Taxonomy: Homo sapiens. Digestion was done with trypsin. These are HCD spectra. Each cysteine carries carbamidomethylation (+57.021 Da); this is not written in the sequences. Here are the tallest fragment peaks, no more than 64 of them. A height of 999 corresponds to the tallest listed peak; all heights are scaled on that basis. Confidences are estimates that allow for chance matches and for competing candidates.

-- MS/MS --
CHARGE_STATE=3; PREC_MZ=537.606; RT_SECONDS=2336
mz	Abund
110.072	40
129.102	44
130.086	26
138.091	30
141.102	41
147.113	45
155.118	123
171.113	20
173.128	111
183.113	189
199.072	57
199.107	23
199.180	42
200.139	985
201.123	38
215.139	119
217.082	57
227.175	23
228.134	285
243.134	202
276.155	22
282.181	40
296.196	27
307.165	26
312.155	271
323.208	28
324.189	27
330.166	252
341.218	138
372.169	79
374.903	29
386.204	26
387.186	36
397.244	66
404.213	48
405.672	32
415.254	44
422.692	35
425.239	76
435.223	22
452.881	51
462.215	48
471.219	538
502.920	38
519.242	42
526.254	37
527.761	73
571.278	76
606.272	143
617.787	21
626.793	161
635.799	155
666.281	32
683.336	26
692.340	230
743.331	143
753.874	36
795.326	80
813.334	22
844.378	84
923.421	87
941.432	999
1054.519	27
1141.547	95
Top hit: NLLESIPTHSDQEK 0.99
Mods: none | Formula: C68H111N19O26 | Matched intensity: 88% | Bond coverage: 12 of 13 | Protein's organism: Homo sapiens | Observed mass: 1609.796 Da | Residues whose order the peaks leave open: N1-L2
Assignments:
941.432	y8
200.139	a2
471.219	y8++
228.134	b2
312.155	int(LES-H2O)
330.166	int(LES)
692.340	y12++
243.134	int(LE)
183.113	int(SI-H2O)
626.793	y11-H2O++
635.799	y11++
606.272	y5
743.331	y6
341.218	b3
215.139	int(LE-CO)
173.128	int(SI-CO)
1141.547	y10
923.421	y8-H2O
844.378	y7
372.169	y6++
571.278	y10++
527.761	y9++
199.072	int(ES-H2O)
217.082	int(ES)
462.215	y8-H2O++
404.213	y3
147.113	y1
129.102	y1-H2O
199.180	int(LL-CO)
519.242	y4
110.072	immonium H
201.123	int(SI)
387.186	y3-NH3
422.692	y7++
666.281	int(PTHSDQ)
323.208	b3-H2O
324.189	b3-NH3
1054.519	y9
386.204	y3-H2O
683.336	y12-H2O++
130.086	y1-NH3
227.175	int(LL)
199.107	int(PT)
276.155	y2
171.113	int(PT-CO)